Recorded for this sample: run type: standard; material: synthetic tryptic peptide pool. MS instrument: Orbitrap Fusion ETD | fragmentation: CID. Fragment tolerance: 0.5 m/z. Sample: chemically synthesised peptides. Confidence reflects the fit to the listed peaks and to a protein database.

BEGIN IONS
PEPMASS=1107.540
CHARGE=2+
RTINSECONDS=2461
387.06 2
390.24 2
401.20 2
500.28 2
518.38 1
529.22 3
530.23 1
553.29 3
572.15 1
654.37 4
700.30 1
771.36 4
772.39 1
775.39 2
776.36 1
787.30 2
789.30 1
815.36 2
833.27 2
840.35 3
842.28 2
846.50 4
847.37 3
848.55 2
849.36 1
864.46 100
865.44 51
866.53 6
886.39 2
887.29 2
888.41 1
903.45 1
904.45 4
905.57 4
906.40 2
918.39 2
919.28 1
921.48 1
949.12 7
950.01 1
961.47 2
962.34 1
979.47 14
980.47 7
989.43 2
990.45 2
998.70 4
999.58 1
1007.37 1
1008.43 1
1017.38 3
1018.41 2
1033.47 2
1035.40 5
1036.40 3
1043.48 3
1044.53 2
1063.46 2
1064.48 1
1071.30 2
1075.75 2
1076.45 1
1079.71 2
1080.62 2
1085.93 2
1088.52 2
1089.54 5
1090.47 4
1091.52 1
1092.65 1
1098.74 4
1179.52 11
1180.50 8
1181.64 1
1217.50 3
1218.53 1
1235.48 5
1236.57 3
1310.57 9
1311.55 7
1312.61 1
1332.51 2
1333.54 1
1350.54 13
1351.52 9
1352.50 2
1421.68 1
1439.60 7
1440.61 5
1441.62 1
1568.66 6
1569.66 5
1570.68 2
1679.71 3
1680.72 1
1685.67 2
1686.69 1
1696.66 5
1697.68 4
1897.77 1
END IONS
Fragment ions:
390.24 y3
553.29 y4
654.37 y5
864.46 y7
979.47 y8
1179.52 y10
1310.57 y11
1439.60 y12
1568.66 y13
1696.66 y14
905.57 y15^2
949.12 y16^2
904.45 b8
1035.40 b9
1235.48 b11
1350.54 b12
846.50 y7-H2O
961.47 y8-H2O
1679.71 y14-NH3
989.43 y17-H2O^2
500.28 b5-H2O
1017.38 b9-H2O
1088.52 b10-H2O
1089.54 b10-NH3
1217.50 b11-H2O
865.44 y7 13C
962.34 y8-H2O 13C
980.47 y8 13C
1036.40 b9 13C
1180.50 y10 13C
1236.57 b11 13C
1311.55 y11 13C
1351.52 b12 13C
1440.61 y12 13C
1569.66 y13 13C
1680.72 y14-NH3 13C
1697.68 y14 13C
What it could be:
1) AFVSIQEEMAEDPLTYKSR [confident]
Mods: none | Calculated monoisotopic mass: 2213.0674 Da | Intensity explained: 73% | Cleavages seen: 12 of 18 | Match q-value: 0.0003 | Neutral mass: 2213.065 Da | Stretches of unproven order: A1-V3, A10-E11, P13-L14, K17-R19